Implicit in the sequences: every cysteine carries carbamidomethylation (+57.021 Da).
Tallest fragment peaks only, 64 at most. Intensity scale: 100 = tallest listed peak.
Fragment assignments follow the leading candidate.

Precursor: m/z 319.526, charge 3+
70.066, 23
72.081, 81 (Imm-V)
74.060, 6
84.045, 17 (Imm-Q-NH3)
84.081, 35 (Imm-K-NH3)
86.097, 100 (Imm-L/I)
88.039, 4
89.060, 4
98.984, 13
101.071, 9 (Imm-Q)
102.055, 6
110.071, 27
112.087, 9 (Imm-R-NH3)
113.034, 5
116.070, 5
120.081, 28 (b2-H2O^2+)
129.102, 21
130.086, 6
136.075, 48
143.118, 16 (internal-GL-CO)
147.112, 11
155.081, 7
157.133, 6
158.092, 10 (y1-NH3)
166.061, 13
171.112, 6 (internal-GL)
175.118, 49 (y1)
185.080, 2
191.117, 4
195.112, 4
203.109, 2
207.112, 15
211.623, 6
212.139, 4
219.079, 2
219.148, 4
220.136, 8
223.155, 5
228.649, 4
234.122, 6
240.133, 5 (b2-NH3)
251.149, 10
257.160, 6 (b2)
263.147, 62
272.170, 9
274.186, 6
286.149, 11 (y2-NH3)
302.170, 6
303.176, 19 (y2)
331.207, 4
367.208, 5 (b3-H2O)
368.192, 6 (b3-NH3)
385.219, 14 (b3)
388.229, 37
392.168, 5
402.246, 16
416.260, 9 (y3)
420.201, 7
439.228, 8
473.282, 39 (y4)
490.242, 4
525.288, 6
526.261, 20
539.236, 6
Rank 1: KQQVGLQR (prob. 0.99)
Chemical formula: C40H73N15O12
Calculated mass: 955.5563 Da
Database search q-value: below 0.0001
Protein match: Methyl-CpG-binding domain protein 1 (Mbd1, Q9Z2E2)
Organism: Mus musculus
Precursor neutral mass: 955.556 Da

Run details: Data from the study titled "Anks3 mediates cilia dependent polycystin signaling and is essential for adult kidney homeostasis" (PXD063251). Organism: Mus musculus. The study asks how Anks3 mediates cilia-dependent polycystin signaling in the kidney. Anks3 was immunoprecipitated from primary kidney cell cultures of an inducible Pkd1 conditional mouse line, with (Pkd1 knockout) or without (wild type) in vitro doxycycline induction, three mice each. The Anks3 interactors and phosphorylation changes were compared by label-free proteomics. Sample conditions: strain: Pkd1 flox/flox; Pax8rtTA; TetOCre; material: primary kidney cell culture; extract: anti-Anks3 immunoprecipitate, 75 kDa gel band. Digestion enzyme: trypsin. The mass spectrometer used for acquisition was Q Exactive Plus.